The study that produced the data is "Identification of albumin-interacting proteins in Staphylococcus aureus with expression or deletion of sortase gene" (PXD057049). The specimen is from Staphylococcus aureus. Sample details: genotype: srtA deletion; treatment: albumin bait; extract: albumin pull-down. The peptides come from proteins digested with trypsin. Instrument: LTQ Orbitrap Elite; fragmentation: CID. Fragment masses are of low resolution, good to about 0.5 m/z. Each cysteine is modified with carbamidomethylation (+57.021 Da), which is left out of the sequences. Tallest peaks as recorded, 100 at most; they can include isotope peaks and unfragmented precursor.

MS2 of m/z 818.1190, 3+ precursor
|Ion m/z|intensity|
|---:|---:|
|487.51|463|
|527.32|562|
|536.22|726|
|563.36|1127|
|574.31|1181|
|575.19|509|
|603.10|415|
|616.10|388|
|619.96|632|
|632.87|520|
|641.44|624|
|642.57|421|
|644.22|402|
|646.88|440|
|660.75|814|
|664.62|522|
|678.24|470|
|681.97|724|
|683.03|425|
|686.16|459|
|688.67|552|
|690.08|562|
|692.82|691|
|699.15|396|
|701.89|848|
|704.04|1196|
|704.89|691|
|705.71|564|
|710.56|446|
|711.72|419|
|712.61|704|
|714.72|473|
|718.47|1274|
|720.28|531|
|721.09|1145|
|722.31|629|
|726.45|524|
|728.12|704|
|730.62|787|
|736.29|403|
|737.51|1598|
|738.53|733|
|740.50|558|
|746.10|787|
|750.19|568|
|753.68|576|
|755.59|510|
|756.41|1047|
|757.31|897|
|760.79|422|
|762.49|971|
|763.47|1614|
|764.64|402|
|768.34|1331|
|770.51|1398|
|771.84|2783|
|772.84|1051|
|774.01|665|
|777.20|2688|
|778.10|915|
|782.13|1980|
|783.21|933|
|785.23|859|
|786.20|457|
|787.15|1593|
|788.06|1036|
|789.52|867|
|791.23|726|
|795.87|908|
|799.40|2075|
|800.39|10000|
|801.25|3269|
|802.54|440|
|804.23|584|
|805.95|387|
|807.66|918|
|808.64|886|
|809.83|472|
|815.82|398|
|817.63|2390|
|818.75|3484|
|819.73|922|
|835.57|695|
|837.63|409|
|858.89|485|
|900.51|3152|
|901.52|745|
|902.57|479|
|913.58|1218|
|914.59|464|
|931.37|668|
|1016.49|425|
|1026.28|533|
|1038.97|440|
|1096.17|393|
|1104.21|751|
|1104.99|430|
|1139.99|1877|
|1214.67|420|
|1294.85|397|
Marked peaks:
y5: 574.31
y6: 737.51
y7: 900.51
y10: 1214.67
y13^2: 770.51
b8: 800.39
b9: 913.58
b11^2: 563.36
b15^2: 777.20
b21^2: 1139.99
y5 M+1: 575.19
y6 M+1: 738.53
b8 M+1: 801.25
y7 M+1: 901.52
b9 M+1: 914.59
Peptide: KTTTVGVIIPDISNIYYSQLAR (99%)
Modifications: none | Chemical formula: C111H182N28O34 | Monoisotopic mass: 2451.3373 Da | Error: -0.9 ppm | Matched intensity: 32% | Bond coverage: 8 of 21 | Protein: Catabolite control protein A (ccpA, P67655) | Residues: 59-80 | Precursor neutral mass: 2451.335 Da | Order taken from the database: K1-I8, P10-D11, S13-I15, S18-A21